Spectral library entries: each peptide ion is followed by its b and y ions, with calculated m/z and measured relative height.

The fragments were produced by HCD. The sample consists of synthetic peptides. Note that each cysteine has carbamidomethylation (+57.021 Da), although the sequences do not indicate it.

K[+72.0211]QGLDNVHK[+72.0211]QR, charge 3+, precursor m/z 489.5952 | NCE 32
175.119;22 [y1]
303.178;23 [y2]
320.680;28 [y4^2]
329.182;27 [b2]
370.214;11 [y5^2]
386.203;4 [b3]
427.236;21 [y6^2]
482.746;1 [b8^2]
484.749;26 [y7^2]
503.294;48 [y3]
541.291;11 [y8^2]
569.802;100 [y9^2]
614.314;2 [b5]
633.831;8 [y10^2]
640.353;71 [y4]
728.357;6 [b6]
739.421;10 [y5]
827.426;1 [b7]
853.464;9 [y6]
964.485;2 [b8]
968.491;15 [y7]
1081.575;1 [y8]
1138.596;1 [y9]

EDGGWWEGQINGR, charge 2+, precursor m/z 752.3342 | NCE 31
175.119;25 [y1]
232.140;17 [y2]
245.077;5 [b2]
302.098;3 [b3]
346.183;22 [y3]
359.120;10 [b4]
459.267;28 [y4]
480.238;1 [y8^2]
545.199;11 [b5]
573.278;1 [y9^2]
587.326;11 [y5]
644.347;76 [y6]
687.813;1 [y12^2]
731.278;7 [b6]
773.390;76 [y7]
860.321;1 [b7]
959.469;100 [y8]
1145.549;12 [y9]
1202.570;7 [y10]
1259.592;2 [y11]
1374.619;1 [y12]

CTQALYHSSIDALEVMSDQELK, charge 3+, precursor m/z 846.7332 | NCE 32
147.113;59 [y1]
260.197;17 [y2]
262.086;32 [b2]
389.239;22 [y3]
390.144;15 [b3]
425.702;10 [y7^2]
437.697;20 [b7^2]
461.181;27 [b4]
517.298;21 [y4]
524.729;1 [b9^2]
574.265;31 [b5]
581.271;2 [b10^2]
632.325;28 [y5]
638.785;86 [b11^2]
674.304;48 [b12^2]
719.357;100 [y6]
730.846;8 [b13^2]
795.367;10 [b14^2]
844.901;1 [b15^2]
850.398;100 [y7]
874.388;14 [b7]
901.435;12 [y16^2]
949.466;49 [y8]
961.420;20 [b8]
1039.509;14 [y18^2]
1048.452;13 [b9]
1078.509;75 [y9]
1139.057;2 [y20^2]
1161.536;9 [b10]
1191.593;23 [y10]
1262.630;7 [y11]
1276.563;25 [b11]
1347.600;17 [b12]
1377.657;16 [y12]
1460.684;5 [b13]
1577.773;9 [y14]
1589.726;12 [b14]
1664.805;1 [y15]
1801.864;5 [y16]

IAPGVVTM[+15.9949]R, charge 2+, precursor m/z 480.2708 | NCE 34
175.119;36 [y1]
185.128;17 [b2]
322.154;3 [y2]
339.203;3 [b4]
388.210;100 [y7^2]
423.202;21 [y3]
423.729;2 [y8^2]
522.270;42 [y4]
621.339;31 [y5]
678.360;79 [y6]
775.413;26 [y7]
846.450;5 [y8]

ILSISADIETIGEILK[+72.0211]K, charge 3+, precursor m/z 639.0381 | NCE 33
147.113;27 [y1]
227.175;26 [b2]
314.207;29 [b3]
347.229;50 [y2]
427.292;9 [b4]
460.313;22 [y3]
573.397;22 [y4]
700.388;24 [b7]
702.440;11 [y5]
759.461;100 [y6]
872.545;19 [y7]
973.593;18 [y8]
1102.635;14 [y9]

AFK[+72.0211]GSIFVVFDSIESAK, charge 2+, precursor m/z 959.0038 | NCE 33
147.113;19 [y1]
218.150;13 [y2]
219.113;22 [b2]
305.182;35 [y3]
419.229;80 [b3]
434.225;43 [y4]
476.250;13 [b4]
547.309;14 [y5]
563.282;9 [b5]
634.341;49 [y6]
749.368;35 [y7]
896.436;73 [y8]
995.504;76 [y9]
1094.573;58 [y10]
1241.641;100 [y11]
1354.725;16 [y12]
1370.699;6 [b12]
1441.757;17 [y13]
1498.779;51 [y14]

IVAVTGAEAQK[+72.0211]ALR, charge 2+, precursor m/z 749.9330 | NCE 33
175.119;13 [y1]
213.160;46 [b2]
284.197;51 [b3]
288.203;7 [y2]
359.240;6 [y3]
383.265;3 [b4]
479.769;1 [y8^2]
484.313;2 [b5]
541.334;1 [b6]
558.804;2 [y10^2]
559.356;6 [y4]
687.415;9 [y5]
741.414;1 [b8]
758.452;23 [y6]
887.495;20 [y7]
958.532;15 [y8]
1015.553;63 [y9]
1116.601;100 [y10]
1215.669;20 [y11]
1286.706;44 [y12]
1385.775;2 [y13]

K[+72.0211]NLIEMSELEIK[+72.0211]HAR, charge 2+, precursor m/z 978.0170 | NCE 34
175.119;52 [y1]
315.166;95 [b2]
428.250;94 [b3]
583.331;10 [y4]
670.377;8 [b5]
696.415;19 [y5]
825.458;16 [y6]
938.542;21 [y7]
1067.584;21 [y8]
1154.616;36 [y9]
1285.657;47 [y10]
1414.699;100 [y11]
1527.784;30 [y12]
1640.868;10 [y13]
1754.911;16 [y14]